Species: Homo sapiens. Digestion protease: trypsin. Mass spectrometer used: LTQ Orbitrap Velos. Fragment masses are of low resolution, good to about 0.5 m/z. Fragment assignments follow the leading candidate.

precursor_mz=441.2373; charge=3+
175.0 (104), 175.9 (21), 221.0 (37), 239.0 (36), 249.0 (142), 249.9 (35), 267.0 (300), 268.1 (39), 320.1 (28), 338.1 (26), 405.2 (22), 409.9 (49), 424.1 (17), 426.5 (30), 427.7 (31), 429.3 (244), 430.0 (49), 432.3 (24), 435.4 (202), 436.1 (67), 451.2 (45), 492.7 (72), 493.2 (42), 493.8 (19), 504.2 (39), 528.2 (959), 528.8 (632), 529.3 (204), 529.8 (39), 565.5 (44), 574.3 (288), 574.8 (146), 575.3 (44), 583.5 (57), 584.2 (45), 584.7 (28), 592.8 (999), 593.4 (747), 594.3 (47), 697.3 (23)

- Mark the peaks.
  175.0 y1 +R, 405.2 y3 +TE, 504.2 y4 +V, 492.7 y8^2, 528.2 y9^2 +A, 592.8 y10^2 +E, 267.0 b2 +HE, 338.1 b3 +A, 451.2 b4 +L, 409.9 b7^2 +PNR, 574.3 b10^2 +VTE, 249.0 b2-18, 320.1 b3-18, 239.0 a2, 435.4 precursor-18^3

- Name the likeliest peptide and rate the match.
  HEALPNRVTER (very high)

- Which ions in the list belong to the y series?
  y1, y3, y4, y8, y9 and y10.

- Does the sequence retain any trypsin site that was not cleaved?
  1: after R7.